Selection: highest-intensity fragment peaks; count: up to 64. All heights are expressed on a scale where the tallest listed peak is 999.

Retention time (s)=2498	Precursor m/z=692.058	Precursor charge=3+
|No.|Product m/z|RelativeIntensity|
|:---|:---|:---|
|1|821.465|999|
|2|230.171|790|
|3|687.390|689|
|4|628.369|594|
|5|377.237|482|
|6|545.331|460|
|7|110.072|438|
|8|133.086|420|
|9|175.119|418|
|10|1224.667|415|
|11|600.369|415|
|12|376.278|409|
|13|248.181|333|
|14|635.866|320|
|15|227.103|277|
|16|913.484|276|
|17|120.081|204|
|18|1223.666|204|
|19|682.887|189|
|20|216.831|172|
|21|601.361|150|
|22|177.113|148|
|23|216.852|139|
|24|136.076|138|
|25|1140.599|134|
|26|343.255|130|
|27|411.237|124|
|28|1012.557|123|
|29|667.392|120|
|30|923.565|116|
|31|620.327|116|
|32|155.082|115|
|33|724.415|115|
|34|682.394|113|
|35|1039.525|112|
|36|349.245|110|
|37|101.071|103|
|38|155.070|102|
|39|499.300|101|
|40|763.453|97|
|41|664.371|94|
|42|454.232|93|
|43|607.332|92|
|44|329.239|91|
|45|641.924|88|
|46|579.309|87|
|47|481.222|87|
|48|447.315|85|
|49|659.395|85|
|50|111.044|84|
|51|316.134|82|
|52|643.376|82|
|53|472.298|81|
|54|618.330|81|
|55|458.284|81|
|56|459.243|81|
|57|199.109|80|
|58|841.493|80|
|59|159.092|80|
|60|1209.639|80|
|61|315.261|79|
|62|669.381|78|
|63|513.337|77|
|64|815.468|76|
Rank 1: [TMT6plex]-VETQPEVQLPGPAPNIR
Match probability: 99%
PTMs: a TMT 6/10/11-plex tag on the N-terminus; Formula: C89[13C]4H153N24[15N]O28; Monoisotopic mass: 2073.1421 Da; Bond coverage: 11 of 16; From protein: Neogenin (Neo1, P97603); Residues: 499-515; Precursor neutral mass: 2073.152 Da
Fragment annotation:
  821.465 y8
  230.171 cleaved tag
  687.390 b4
  175.119 y1
  913.484 b6
  1140.599 b8
  411.237 y8²⁺
  1012.557 b7
  667.392 y6
  724.415 y7
  101.071 imm(Q)
  499.300 y4
  664.371 int PEVQLP
  454.232 int QPEV
  329.239 b1
  659.395 a4
  458.284 b2
  669.381 b4-H2O

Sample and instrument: Organism: Rattus norvegicus. Sample details: material: adenohypophysis; multiplexed conditions: negative control and GnRH (gonadorelin) treated. Digest: trypsin. Instrument: Q Exactive HF (fragmentation by HCD).